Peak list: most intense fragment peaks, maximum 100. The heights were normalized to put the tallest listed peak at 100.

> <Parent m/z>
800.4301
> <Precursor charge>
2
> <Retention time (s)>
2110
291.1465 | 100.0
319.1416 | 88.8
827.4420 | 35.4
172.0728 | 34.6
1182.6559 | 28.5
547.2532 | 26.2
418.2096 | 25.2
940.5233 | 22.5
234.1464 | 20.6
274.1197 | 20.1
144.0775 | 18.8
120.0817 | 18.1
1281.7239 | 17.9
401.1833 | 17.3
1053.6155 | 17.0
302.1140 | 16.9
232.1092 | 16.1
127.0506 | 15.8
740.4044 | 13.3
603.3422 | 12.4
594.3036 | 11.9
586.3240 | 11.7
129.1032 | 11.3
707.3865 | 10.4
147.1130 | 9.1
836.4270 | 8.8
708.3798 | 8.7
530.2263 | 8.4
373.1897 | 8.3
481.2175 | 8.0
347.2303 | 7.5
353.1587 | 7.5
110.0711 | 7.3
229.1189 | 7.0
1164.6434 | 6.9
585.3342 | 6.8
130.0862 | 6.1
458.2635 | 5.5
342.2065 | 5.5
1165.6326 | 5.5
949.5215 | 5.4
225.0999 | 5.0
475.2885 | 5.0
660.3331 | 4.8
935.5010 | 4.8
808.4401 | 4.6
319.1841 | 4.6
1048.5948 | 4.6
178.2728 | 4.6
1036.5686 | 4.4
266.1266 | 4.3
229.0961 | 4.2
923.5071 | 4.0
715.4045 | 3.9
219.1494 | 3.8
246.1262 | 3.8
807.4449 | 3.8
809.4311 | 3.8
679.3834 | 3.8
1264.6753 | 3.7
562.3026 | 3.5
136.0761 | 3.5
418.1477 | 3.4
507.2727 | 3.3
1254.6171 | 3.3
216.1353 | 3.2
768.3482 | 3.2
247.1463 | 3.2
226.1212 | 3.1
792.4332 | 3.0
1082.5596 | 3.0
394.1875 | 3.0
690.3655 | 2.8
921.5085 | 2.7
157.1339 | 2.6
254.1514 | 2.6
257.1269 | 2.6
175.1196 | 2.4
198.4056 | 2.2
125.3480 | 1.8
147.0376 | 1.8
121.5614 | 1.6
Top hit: (cam)-NFVELISHQQLSK
Certainty: probable, 90%
Mods: carbamidomethylation on the N-terminus | Molecular formula: C71H114N20O22 | Calculated monoisotopic mass: 1598.8417 Da | Matched intensity: 78% | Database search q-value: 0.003
Annotation:
- immonium H, 110.0711
- immonium F, 120.0817
- y1-H2O, 129.1032
- y1-NH3, 130.0862
- a1, 144.0775
- y1, 147.1130
- b1, 172.0728
- y2-H2O, 216.1353
- internal-FV-CO, 219.1494
- internal-SH, 225.0999
- internal-VE, 229.1189
- y2, 234.1464
- internal-FV, 247.1463
- internal-QQ, 257.1269
- internal-HQ, 266.1266
- a2, 291.1465
- b2-NH3, 302.1140
- b2, 319.1416
- internal-VEL, 342.2065
- y3, 347.2303
- internal-SHQ, 353.1587
- internal-HQQ, 394.1875
- b3-NH3, 401.1833
- b3, 418.2096
- y4-NH3, 458.2635
- y4, 475.2885
- internal-SHQQ, 481.2175
- internal-HQQL, 507.2727
- b4-NH3, 530.2263
- b4, 547.2532
- y5-H2O, 585.3342
- y5-NH3, 586.3240
- y5, 603.3422
- b5, 660.3331
- y6, 740.4044
- y7-H2O, 809.4311
- y7, 827.4420
- y8-NH3, 923.5071
- y8, 940.5233
- y9-NH3, 1036.5686
- y9, 1053.6155
- y10-H2O, 1164.6434
- y10-NH3, 1165.6326
- y10, 1182.6559
- y11-NH3, 1264.6753
- y11, 1281.7239

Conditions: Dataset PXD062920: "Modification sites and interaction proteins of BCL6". The sample material stems from Homo sapiens. The study maps post-translational modification sites of the transcriptional repressor BCL6 and identifies its interacting proteins. BCL6 immunocomplexes were separated by gel, and the BCL6 band was excised and analysed by mass spectrometry. Recorded for this sample: material: BCL6 immunocomplex gel band; extract: BCL6 immunoprecipitation, in-gel trypsin digest; treatment: bait: BCL6. The sample was digested using trypsin. Acquisition details: instrument Orbitrap Fusion Lumos, fragmentation HCD.